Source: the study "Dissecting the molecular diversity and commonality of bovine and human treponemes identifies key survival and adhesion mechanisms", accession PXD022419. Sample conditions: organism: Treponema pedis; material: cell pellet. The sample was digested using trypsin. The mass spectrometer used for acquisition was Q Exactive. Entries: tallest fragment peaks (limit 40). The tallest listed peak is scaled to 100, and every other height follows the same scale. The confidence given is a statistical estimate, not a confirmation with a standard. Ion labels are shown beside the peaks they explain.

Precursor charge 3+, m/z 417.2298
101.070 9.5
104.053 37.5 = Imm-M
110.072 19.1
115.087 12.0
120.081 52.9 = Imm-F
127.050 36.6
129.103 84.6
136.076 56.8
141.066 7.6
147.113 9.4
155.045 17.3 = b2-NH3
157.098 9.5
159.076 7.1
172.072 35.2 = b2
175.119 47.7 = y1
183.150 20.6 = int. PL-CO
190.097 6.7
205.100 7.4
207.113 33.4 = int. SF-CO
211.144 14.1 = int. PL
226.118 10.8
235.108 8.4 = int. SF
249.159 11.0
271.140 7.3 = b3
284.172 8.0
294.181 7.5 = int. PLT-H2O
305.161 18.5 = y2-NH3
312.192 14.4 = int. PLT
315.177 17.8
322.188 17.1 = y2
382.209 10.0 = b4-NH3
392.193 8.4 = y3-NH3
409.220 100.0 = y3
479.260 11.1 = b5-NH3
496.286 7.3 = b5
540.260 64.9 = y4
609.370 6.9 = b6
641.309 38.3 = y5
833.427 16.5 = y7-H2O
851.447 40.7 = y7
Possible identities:
1. GNVKPLTMSFR (secure, 99%)
Formula: C55H92N16O15S; Theoretical neutral mass: 1248.6649 Da; Intensity explained: 67%; Backbone bonds with an ion: 9 of 10; From protein: V-type ATP synthase alpha chain (atpA, S6A0N7)